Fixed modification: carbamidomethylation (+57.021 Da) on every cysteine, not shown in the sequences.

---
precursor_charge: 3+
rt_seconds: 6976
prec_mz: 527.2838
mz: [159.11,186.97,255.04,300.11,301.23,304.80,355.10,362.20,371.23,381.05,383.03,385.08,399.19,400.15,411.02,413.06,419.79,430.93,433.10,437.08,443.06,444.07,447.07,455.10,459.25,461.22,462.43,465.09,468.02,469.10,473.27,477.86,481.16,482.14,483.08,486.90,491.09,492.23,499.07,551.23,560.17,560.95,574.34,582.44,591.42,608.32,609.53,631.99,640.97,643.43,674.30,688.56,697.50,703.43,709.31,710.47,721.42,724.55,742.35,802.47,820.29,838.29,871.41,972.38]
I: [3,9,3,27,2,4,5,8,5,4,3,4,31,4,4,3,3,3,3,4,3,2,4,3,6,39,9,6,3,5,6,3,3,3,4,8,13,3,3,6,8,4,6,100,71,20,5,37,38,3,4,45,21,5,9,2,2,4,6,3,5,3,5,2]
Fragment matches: 362.20: y3 +KTN, 461.22: y4 +V, 608.32: y5 +F, 709.31: y6 +T, 419.79: y7^2 +E, 591.42: y10^2 +PFV, 640.97: y11^2 +V, 697.50: y12^2 +L, 186.97: b2 +DA, 300.11: b3 +L, 399.19: b4 +V, 643.43: b6 +PF, 742.35: b7 +V, 871.41: b8 +E, 972.38: b9 +T, 486.90: b9^2, 560.17: b10^2 +F, 582.44: y10-H2O^2, 631.99: y11-H2O^2, 688.56: y12-H2O^2, 159.11: a2, 400.15: b4+i, 710.47: y6+i
Best candidate: DALVPFVETFVKTN
Certainty: very strong, 99%
Mods: none | Chemical formula: C74H114N16O22 | Intensity explained: 74% | Protein match: Dihydroxyacetone kinase 1 (dak1, O13902) | Position in protein: 515-528 | Organism: Schizosaccharomyces pombe | Measured neutral mass: 1578.830 Da

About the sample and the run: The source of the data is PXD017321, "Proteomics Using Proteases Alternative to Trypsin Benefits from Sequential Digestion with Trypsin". Sample origin: Schizosaccharomyces pombe OY26. Sample conditions: strain: oy26; material: whole cell lysate; extract: in-gel digest with AspN. Cleavage enzyme: Asp-N. The mass spectrometer used was LTQ Orbitrap Elite, with CID as the fragmentation method. MS2 resolution: low (0.5 m/z tolerance).